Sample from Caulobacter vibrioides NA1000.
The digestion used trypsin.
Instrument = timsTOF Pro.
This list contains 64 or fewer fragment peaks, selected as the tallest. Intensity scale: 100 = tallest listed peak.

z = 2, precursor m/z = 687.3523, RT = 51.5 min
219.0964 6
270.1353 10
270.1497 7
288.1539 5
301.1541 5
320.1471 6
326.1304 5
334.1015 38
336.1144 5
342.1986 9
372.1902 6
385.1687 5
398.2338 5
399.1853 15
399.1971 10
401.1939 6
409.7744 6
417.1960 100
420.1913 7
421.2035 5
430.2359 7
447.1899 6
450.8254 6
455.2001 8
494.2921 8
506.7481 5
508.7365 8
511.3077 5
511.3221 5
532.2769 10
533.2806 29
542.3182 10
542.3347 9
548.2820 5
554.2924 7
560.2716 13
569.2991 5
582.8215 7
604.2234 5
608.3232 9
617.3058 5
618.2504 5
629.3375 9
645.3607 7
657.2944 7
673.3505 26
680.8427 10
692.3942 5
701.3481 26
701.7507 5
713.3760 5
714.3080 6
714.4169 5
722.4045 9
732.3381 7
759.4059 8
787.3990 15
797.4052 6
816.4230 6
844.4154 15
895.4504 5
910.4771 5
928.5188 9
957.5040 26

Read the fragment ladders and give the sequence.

Converting the precursor at m/z 687.3523 (2+) to neutral mass gives 1372.690 Da.

y-ion series, C-terminus onward, starting at 19.018 (water plus a proton):
y2 219.0964: +200.0786 = a gap that fits A + E (order open)
y3 320.1471: +101.0507 = T
y4 417.1960: +97.0489 = P
y? 701.3481: +284.1521 = a gap that fits Q + R (order open)
Step from the last y ion to MH+: 672.35 = a gap, left open

Take a proton (1.007) as the start and read the b series from the N-terminus:
b? 334.1015: +333.0942 = a gap, left open
b? 447.1899: +113.0884 = L/I
b? 560.2716: +113.0817 = L/I
b? 673.3505: +113.0789 = L/I
b? 787.3990: +114.0485 = N
b? 844.4154: +57.0164 = G
b? 957.5040: +113.0886 = L/I

Sequence with mass gaps: (333.0942 Da)LLLNGLPT(200.0786 Da). I and L are not distinguished.

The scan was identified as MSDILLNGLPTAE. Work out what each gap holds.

333.0942: MSD, 333.099 by calculation
200.0786: AE, 200.080 by calculation
Calculated mass 1372.691 Da; observed 1372.690 Da.

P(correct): 0.99
Annotated peaks:
219.0964: y2
320.1471: y3
334.1015: b3
342.1986: int DIL
399.1853: y4-H2O
417.1960: y4
447.1899: b4
532.2769: a5
560.2716: b5
569.2991: y6-H2O
645.3607: a6
673.3505: b6
701.3481: y7
759.4059: a7
787.3990: b7
797.4052: y8-NH3
816.4230: a8
844.4154: b8
910.4771: y9-NH3
957.5040: b9